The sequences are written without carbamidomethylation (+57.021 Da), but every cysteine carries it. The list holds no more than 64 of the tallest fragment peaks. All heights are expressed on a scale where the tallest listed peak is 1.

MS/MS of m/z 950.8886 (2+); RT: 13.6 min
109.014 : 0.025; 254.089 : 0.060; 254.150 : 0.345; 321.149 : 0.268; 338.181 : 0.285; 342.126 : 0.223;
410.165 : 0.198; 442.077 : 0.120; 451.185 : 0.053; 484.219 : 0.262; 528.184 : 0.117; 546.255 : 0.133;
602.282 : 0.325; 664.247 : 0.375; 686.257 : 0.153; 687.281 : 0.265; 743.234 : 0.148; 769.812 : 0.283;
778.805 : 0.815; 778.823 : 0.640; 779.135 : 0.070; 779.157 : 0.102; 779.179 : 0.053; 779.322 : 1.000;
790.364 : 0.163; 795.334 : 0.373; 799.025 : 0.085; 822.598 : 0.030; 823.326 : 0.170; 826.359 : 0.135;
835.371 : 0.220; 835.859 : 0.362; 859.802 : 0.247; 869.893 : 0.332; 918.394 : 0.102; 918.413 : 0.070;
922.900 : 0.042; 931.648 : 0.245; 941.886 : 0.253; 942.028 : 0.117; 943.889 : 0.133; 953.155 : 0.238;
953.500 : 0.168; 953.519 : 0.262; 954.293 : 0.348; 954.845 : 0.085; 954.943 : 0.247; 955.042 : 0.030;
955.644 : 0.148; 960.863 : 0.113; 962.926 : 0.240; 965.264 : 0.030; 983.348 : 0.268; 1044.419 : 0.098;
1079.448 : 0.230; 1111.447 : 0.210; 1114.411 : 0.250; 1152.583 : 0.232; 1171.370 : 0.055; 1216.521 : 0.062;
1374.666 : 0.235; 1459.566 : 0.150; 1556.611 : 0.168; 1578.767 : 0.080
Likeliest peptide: ACLPDEHCQSTTYYR
Match confidence: 99%
Molecular formula: C79H117N23O28S2 | Calculated monoisotopic mass: 1899.7880 Da | Bond coverage: 8 of 14 | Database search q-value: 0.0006
Explained peaks: 338.181 [y2]; 602.282 [y4]; 790.364 [y6]; 918.413 [y7]; 1459.566 [y11]; 1556.611 [y12]; 778.823 [y12++]; 835.371 [y13++]; 823.326 [b7]; 983.348 [b8]; 1111.447 [b9]; 321.149 [y2-NH3]; 484.219 [y3-NH3]; 769.812 [y12-H2O++]; 826.359 [y13-H2O++]; 795.334 [a7]; 941.886 [p-H2O++]; 342.126 [PDE internal]

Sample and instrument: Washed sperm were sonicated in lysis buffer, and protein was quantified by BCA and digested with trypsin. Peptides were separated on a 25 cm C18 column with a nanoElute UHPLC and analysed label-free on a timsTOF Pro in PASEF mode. Sample details: organism: Macaca fascicularis; material: sperm. Peptides were produced with trypsin as the protease. Data were collected on timsTOF Pro.